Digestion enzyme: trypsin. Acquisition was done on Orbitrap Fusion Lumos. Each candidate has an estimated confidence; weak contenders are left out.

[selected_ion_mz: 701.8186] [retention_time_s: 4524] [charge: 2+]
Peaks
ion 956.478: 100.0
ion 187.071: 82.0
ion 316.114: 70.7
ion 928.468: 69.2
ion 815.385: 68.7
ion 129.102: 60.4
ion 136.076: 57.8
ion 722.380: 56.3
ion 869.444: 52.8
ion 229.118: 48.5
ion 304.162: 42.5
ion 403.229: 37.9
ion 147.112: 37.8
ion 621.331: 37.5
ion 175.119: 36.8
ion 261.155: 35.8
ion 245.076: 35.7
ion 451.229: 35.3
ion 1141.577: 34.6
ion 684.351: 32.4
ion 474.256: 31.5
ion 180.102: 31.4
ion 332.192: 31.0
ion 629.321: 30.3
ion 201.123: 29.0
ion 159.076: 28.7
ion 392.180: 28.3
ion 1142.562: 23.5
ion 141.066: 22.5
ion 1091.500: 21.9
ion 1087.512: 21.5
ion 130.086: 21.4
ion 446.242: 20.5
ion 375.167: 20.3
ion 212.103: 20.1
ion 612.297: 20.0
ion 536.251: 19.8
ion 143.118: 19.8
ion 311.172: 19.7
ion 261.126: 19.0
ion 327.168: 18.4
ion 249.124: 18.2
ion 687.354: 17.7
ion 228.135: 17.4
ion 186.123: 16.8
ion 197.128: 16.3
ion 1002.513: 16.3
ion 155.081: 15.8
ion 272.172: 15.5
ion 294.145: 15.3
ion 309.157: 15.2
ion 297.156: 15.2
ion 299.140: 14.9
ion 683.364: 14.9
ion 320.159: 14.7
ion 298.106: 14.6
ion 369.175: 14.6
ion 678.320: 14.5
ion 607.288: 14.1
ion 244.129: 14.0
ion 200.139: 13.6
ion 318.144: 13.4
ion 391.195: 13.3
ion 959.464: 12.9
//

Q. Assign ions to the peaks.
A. 129.102: y1-H2O, 130.086: y1-NH3, 147.112: y1, 159.076: a2, 187.071: b2, 244.129: y2-NH3, 261.155: y2, 298.106: b3-H2O, 311.172: y6^2+, 316.114: b3, 320.159: internal TFA, 332.192: y3, 391.195: internal TFAA, 403.229: y4, 621.331: y6, 722.380: y7, 869.444: y8, 956.478: y9, 1087.512: y10

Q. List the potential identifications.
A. ADEMSFTFAAANK, 99%

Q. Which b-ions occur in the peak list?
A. b2 and b3.